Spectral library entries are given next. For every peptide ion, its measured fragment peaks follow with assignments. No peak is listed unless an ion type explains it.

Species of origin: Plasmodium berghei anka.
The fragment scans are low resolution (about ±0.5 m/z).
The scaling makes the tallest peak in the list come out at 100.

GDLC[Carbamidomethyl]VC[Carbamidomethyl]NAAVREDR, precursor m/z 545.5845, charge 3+
mz = 173.08 | RelativeIntensity = 11 | ion = b2
mz = 175.17 | RelativeIntensity = 38 | ion = y1
mz = 286.13 | RelativeIntensity = 14 | ion = b3
mz = 290.13 | RelativeIntensity = 21 | ion = y2
mz = 408.77 | RelativeIntensity = 11 | ion = y7++
mz = 465.88 | RelativeIntensity = 18 | ion = y8++
mz = 527.23 | RelativeIntensity = 9 | ion = b5-H2O
mz = 586.33 | RelativeIntensity = 12 | ion = y10-H2O++
mz = 595.26 | RelativeIntensity = 96 | ion = y10++
mz = 657.29 | RelativeIntensity = 12 | ion = y5-NH3
mz = 675.80 | RelativeIntensity = 100 | ion = y11++
mz = 687.27 | RelativeIntensity = 8 | ion = b6-H2O
mz = 728.28 | RelativeIntensity = 9 | ion = y6-NH3
mz = 732.34 | RelativeIntensity = 19 | ion = y12++
How sure: very high

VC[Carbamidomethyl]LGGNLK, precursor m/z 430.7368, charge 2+
mz = 147.14 | RelativeIntensity = 84 | ion = y1
mz = 260.05 | RelativeIntensity = 78 | ion = b2 or y2
mz = 488.17 | RelativeIntensity = 100 | ion = y5
mz = 489.11 | RelativeIntensity = 43 | ion = y5 13C
mz = 601.23 | RelativeIntensity = 93 | ion = y6 or b6
mz = 761.28 | RelativeIntensity = 40 | ion = y7
How sure: very high

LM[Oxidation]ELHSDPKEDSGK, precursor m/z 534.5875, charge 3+
mz = 147.12 | RelativeIntensity = 20 | ion = y1
mz = 291.20 | RelativeIntensity = 30 | ion = y3
mz = 380.67 | RelativeIntensity = 100 | ion = y7++
mz = 390.14 | RelativeIntensity = 21 | ion = b3
mz = 406.25 | RelativeIntensity = 19 | ion = y4
mz = 421.94 | RelativeIntensity = 16 | ion = b7++
mz = 470.16 | RelativeIntensity = 24 | ion = b8++
mz = 503.23 | RelativeIntensity = 16 | ion = b4
mz = 517.16 | RelativeIntensity = 37 | ion = y5-H2O
mz = 550.15 | RelativeIntensity = 17 | ion = y10++
mz = 663.26 | RelativeIntensity = 34 | ion = y6
mz = 671.34 | RelativeIntensity = 19 | ion = y12++
mz = 744.99 | RelativeIntensity = 23 | ion = y13++
mz = 760.29 | RelativeIntensity = 38 | ion = y7
mz = 761.23 | RelativeIntensity = 16 | ion = y7 13C
mz = 842.23 | RelativeIntensity = 41 | ion = b7
mz = 843.23 | RelativeIntensity = 18 | ion = b7 13C
How sure: very high